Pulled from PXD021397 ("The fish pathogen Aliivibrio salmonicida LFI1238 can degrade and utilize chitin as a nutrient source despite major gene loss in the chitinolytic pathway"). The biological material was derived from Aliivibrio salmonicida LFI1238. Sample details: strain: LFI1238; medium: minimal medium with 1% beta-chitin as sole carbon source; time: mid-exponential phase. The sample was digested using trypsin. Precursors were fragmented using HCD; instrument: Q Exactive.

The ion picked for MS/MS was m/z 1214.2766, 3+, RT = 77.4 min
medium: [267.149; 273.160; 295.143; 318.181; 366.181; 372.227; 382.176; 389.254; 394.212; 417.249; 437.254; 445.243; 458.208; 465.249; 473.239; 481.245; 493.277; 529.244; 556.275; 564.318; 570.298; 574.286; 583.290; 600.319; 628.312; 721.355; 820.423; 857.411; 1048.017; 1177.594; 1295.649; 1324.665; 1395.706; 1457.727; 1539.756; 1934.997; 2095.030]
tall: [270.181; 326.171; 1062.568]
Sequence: AVVFFYPLDFTFVC[Carbamidomethyl]PSELIAFDNRLADFQAK, probability 0.90
Modified residues: carbamidomethylation on C14
Calculated monoisotopic mass: 3639.8112 Da
Precursor error: -0.9 ppm
Bond coverage: 11 of 30
Source protein: Thioredoxin peroxidase (VSAL_I2441, B6EK71)
Organism: Aliivibrio salmonicida
Labelled peaks:
493.277 y4
1062.568 y9
1177.594 y10
1324.665 y11
1395.706 y12
1934.997 y17
2095.030 y18
1048.017 y18²⁺
1457.727 y25²⁺
270.181 b3
417.249 b4
564.318 b5
389.254 a4
267.149 internal-FF-CO
295.143 internal-FF
326.171 internal-PLD
394.212 internal-VFF
458.208 internal-FFY
473.239 internal-PLDF
574.286 internal-PLDFT
721.355 internal-PLDFTF